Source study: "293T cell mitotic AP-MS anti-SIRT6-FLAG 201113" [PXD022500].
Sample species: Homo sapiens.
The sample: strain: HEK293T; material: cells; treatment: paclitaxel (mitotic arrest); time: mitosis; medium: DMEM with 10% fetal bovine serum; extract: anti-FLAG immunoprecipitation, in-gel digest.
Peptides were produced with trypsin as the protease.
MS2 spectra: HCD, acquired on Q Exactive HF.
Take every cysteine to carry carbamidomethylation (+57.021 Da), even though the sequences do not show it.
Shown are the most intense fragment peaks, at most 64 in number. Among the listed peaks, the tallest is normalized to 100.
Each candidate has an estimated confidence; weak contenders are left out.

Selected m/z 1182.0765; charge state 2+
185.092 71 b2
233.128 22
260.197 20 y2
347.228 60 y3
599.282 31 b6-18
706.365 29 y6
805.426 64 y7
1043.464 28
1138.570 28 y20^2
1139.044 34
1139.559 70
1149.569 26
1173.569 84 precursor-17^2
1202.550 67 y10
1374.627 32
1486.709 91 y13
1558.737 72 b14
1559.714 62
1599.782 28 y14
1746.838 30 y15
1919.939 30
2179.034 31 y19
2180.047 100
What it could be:
1) SPPYTAFLGNLPYDVTEESIK + a sodium ion in place of a proton (+21.982 Da) (site open): 0.90
Protein match: Eukaryotic translation initiation factor 4B (EIF4B, P23588) | Protein positions: 93-113 | Organism: Homo sapiens